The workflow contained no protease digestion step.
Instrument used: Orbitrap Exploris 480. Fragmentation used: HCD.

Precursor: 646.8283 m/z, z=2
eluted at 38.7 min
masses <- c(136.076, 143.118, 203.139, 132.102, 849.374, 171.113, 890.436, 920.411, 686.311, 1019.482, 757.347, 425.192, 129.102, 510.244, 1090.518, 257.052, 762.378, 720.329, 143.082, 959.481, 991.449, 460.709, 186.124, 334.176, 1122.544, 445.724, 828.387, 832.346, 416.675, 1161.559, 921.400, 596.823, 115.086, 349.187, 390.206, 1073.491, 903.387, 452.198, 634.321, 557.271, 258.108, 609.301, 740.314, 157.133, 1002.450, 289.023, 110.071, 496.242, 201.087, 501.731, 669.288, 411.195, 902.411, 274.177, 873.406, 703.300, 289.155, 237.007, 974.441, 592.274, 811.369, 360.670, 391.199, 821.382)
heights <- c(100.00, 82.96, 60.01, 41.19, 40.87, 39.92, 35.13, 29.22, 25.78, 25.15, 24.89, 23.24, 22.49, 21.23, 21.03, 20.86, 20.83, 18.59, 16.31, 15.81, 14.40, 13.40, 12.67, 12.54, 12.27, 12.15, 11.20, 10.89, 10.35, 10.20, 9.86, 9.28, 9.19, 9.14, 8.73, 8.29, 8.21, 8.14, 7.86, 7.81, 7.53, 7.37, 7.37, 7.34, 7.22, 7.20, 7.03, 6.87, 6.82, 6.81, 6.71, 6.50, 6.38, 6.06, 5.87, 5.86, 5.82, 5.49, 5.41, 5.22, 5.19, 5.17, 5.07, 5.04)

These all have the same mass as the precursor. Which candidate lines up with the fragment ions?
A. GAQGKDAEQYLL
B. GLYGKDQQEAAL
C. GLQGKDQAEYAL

B, which is GLYGKDQQEAAL. Number of matched b and y ions: 4 for A, 16 for B and 6 for C.

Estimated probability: 99%
Explained peaks: 132.102 -> y1; 203.139 -> y2; 274.177 -> y3; 959.481 -> y9; 1122.544 -> y10; 171.113 -> b2; 334.176 -> b3; 391.199 -> b4; 634.321 -> b6; 762.378 -> b7; 890.436 -> b8; 445.724 -> b8²⁺; 1019.482 -> b9; 510.244 -> b9²⁺; 1090.518 -> b10; 1161.559 -> b11; 873.406 -> b8-NH3; 1002.450 -> b9-NH3; 501.731 -> b9-NH3²⁺; 1073.491 -> b10-NH3; 143.118 -> a2; 115.086 -> int. AA-CO; 143.082 -> int. AA; 186.124 -> int. GK; 201.087 -> int. EA; 258.108 -> int. QE; 349.187 -> int. YGK; 136.076 -> immonium Y